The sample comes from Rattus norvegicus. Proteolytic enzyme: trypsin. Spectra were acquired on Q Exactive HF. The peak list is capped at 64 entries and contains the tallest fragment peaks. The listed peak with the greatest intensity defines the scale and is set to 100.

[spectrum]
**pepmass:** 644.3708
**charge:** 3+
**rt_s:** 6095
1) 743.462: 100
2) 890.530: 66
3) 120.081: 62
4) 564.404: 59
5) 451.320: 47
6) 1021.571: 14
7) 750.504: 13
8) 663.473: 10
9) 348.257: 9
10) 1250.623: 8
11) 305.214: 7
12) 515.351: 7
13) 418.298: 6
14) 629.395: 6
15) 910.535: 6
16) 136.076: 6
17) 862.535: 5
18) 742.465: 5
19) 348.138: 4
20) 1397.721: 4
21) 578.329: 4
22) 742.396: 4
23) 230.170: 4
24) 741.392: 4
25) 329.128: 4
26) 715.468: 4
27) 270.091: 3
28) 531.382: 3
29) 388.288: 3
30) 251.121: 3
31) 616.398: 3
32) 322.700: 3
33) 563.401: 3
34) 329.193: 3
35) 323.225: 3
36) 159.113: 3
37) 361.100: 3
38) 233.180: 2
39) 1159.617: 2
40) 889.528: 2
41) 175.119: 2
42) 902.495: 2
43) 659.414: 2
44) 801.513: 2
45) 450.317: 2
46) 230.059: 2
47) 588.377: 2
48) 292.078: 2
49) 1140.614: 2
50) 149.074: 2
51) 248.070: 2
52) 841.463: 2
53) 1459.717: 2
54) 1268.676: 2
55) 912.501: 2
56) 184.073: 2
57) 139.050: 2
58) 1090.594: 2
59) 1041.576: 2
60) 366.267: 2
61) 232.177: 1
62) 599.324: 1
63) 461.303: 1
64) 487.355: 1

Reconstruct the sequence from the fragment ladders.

Charge 3+ and m/z 644.3708 put the neutral mass of the precursor at 1930.091 Da.

Here is the y series, read from the C-terminus and starting from water plus a proton (19.018):
y1 451.320: +432.302 = K(+304.21)
y2 564.404: +113.084 = L/I
y3 663.473: +99.069 = V
y4 750.504: +87.031 = S
y5 910.535: +160.031 = C(+57.02)
y6 1041.576: +131.041 = M
Gap from the last y ion to MH+: 889.52 = a stretch of undetermined residues

Starting from a proton (1.007), the b series reads from the N-terminus:
b2 515.351: +514.344 = perhaps L/I + P, after taking off the terminal +304.21 (order unknown)
b4 743.462: +228.111 = perhaps D + L/I, or E + V, or M + P (order unknown)
b5 890.530: +147.068 = F
b6 1021.571: +131.041 = M

These singly charged ions give only part of the sequence: [gap 514.344][gap 228.111]FMC[Carbamidomethyl]SVLK[TMTpro]. Read L as L or I.

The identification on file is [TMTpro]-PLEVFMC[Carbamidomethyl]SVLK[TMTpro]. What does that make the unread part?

- [TMTpro]-PL: calculated 514.344, observed 514.344
- EV: calculated 228.111, observed 228.111
Its calculated mass is 1930.092 Da, and the precursor gives 1930.091.

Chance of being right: 99%
Annotated peaks:
ion	m/z
b4	743.462
b5	890.530
imm. F	120.081
y2	564.404
y1	451.320
b6	1021.571
y4	750.504
y3	663.473
b8-H2O	1250.623
intact tag	305.214
b2	515.351
y5	910.535
a5	862.535
a4	715.468
a3	616.398
internal C[Carbamidomethyl]S-H2O	230.059
internal MC[Carbamidomethyl]	292.078
internal C[Carbamidomethyl]S	248.070
y6	1041.576
a2	487.355